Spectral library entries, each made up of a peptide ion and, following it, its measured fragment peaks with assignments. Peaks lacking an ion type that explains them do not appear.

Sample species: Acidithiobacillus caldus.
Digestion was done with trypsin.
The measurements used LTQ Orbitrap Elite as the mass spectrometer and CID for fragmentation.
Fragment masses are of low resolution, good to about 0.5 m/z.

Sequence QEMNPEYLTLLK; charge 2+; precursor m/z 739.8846
[474.35,3] = y4
[486.20,2] = b4-NH3
[488.98,3] = y8^2
[587.46,3] = y5
[731.11,100] = parent-H2O^2
[750.50,2] = y6
[875.51,5] = b7-NH3
[876.51,1] = b7-NH3 13C
[976.64,24] = y8
[977.64,7] = y8 13C
[1090.72,3] = y9
[1221.75,3] = y10
Chance of being right: 99%

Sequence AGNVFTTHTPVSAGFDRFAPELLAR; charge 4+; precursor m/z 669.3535
[696.59,31] = y12^2
[698.42,4] = y6
[729.83,20] = y20^3
[732.18,5] = y13^2
[772.75,21] = b22^3 or y21-H2O^3
[775.51,14] = y14^2
[778.77,100] = y21^3
[811.80,16] = y22^3
[873.51,5] = y16^2
Chance of being right: 99%

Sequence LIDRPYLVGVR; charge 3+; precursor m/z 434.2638
[175.10,4] = y1
[199.15,12] = a2
[227.17,7] = b2
[272.30,2] = y5^2
[331.22,10] = y3
[379.81,2] = b6^2
[486.20,30] = b8^2
[537.95,100] = y9^2
[585.47,13] = y10-H2O^2
[594.51,13] = y10^2
[871.57,3] = b7
Chance of being right: 99%

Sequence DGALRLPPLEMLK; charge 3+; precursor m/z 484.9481
[173.12,7] = b2
[244.04,14] = b3
[313.75,10] = b6^2
[353.26,36] = b7-H2O^2
[357.13,13] = b4
[362.25,54] = b7^2
[391.28,2] = y3
[401.97,8] = b8-H2O^2
[411.08,10] = b8^2
[414.29,79] = y7^2
[467.09,29] = b9^2
[513.23,5] = b5
[520.29,7] = y4
[521.38,2] = y4 13C
[531.83,3] = b10^2
[548.99,23] = y9^2
[605.59,100] = y10^2
[608.39,11] = b6-H2O
[626.33,34] = b6
[627.35,9] = b6 13C
[633.42,10] = y5
[634.56,2] = y5 13C
[641.03,31] = y11^2
[730.42,58] = y6
[731.42,17] = y6 13C
[827.47,9] = y7
[828.65,3] = y7 13C
Chance of being right: 99%